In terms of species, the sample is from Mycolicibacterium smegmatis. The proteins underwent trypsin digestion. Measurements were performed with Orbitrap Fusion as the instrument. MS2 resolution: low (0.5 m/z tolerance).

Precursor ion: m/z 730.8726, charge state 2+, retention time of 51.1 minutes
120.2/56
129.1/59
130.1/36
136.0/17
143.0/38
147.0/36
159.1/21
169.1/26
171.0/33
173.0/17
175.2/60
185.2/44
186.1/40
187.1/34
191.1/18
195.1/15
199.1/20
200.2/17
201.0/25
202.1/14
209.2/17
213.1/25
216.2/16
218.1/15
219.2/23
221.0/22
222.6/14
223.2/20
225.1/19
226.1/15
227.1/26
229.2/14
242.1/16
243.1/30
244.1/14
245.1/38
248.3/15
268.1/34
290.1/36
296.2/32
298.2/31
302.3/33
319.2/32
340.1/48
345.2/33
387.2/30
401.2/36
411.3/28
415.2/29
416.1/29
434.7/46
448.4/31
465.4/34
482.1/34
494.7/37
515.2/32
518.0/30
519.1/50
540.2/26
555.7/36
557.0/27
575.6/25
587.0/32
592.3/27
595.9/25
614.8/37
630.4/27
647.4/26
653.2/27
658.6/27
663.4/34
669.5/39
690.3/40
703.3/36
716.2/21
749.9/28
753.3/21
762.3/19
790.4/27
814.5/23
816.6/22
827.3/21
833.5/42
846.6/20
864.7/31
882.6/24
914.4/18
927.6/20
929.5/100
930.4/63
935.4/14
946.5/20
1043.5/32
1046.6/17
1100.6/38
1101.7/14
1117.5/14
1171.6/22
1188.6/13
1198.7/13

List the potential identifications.
AAFAGNPEALAETAK (near certain, 99%)

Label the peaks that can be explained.
147.0: y1, 218.1: y2, 319.2: y3, 703.3: y7, 929.5: y9, 465.4: y9++, 1043.5: y10, 1100.6: y11, 1171.6: y12, 143.0: b2, 290.1: b3, 129.1: y1-H2O, 201.0: y2-NH3, 515.2: b6-NH3, 914.4: a10, 120.2: imm. F, 930.4: y9 13C, 1101.7: y11 13C

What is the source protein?
Short-chain dehydrogenase/reductase SDR (MSMEI_2850, I7G9W8), residues 185 to 199.

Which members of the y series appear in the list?
y1, y2, y3, y7, y9, y10, y11 and y12.

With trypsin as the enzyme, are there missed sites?
There are none.

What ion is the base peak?
The ion at m/z 929.5 is y9, corresponding to the last 9 residues (PEALAETAK), charge 1+.